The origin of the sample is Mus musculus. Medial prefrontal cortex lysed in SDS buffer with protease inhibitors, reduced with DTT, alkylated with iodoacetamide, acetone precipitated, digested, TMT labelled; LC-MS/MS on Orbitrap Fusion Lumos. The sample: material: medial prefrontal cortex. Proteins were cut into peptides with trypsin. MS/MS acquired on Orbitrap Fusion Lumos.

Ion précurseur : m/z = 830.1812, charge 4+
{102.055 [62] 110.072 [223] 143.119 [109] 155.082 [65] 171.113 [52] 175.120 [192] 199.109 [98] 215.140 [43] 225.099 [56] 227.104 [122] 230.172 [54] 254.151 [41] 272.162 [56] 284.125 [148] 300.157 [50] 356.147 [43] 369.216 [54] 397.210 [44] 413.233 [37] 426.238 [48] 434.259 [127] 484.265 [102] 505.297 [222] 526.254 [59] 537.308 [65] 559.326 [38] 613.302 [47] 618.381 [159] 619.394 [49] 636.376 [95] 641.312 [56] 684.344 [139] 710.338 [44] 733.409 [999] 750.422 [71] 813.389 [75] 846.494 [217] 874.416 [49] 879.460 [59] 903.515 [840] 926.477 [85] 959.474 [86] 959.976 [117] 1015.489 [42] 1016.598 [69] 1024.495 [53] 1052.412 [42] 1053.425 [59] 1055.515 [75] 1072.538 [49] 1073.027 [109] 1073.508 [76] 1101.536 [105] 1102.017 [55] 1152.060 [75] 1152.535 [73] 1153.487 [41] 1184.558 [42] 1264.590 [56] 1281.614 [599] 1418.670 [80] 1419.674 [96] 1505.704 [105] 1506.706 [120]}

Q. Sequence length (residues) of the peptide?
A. It contains 28 residues.

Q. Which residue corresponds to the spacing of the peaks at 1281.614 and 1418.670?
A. The distance between the peaks is 137.056, which fits the residue mass of histidine (H), 137.059.

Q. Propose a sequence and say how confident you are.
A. (tmtpro)-EALDLGITGPEGIEISHPEELEAEATHR
Chance of being right: 0.99

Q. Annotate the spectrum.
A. {"175.12": "y1 +R", "484.27": "y4 +ATH", "684.34": "y6 +AE", "813.39": "y7 +E", "926.48": "y8 +L", "1055.52": "y9 +E", "1184.56": "y10 +E", "1281.61": "y11 +P", "641.31": "y11(2+)", "1418.67": "y12 +H", "1505.70": "y13 +S", "874.42": "y15(2+) +EI", "959.47": "y17(2+) +GI", "434.26": "b1 +(tmtpro)-E", "505.30": "b2 +A", "618.38": "b3 +L", "733.41": "b4 +D", "846.49": "b5 +L", "903.52": "b6 +G", "1016.60": "b7 +I", "1264.59": "y11-17", "1015.49": "y18-17(2+)", "143.12": "internal LG-28", "155.08": "internal GP", "171.11": "internal LG", "199.11": "internal PE-28", "215.14": "internal IT", "225.10": "internal SH", "227.10": "internal PE", "254.15": "internal GIT-18", "272.16": "internal GIT", "284.13": "internal GPE", "300.16": "internal ALD", "356.15": "internal PEE", "369.22": "internal ITGP", "397.21": "internal PEGI", "526.25": "internal PEGIE", "102.06": "immonium E", "110.07": "immonium H", "959.98": "y17(2+) M+1", "1419.67": "y12 M+1", "1506.71": "y13 M+1"}